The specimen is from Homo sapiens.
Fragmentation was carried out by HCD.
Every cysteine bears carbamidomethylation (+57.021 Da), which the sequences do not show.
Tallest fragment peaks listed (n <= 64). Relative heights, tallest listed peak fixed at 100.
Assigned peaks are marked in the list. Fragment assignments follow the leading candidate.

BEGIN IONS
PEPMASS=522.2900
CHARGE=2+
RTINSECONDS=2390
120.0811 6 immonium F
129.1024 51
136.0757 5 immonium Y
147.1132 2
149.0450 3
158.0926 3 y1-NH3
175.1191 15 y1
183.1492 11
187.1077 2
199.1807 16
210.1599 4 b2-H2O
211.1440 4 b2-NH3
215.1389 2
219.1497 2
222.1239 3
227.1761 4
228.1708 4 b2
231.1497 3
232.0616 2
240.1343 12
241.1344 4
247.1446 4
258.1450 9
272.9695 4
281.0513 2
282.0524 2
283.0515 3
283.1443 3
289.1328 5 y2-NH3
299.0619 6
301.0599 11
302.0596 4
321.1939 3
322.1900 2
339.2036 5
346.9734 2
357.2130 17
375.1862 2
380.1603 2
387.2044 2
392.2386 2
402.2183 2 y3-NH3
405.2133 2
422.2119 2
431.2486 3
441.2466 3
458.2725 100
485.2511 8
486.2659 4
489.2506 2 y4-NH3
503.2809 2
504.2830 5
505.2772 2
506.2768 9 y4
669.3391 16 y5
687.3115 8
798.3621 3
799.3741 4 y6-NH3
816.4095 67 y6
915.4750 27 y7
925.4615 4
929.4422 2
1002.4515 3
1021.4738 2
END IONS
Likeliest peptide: KVFYSLMR (0.99)
Modified residues: none | Monoisotopic mass: 1042.5634 Da | Backbone bonds with an ion: 5 of 7 | Protein's organism: Homo sapiens | Neutral mass: 1042.565 Da | Order not fixed by the main ion series: S5-M7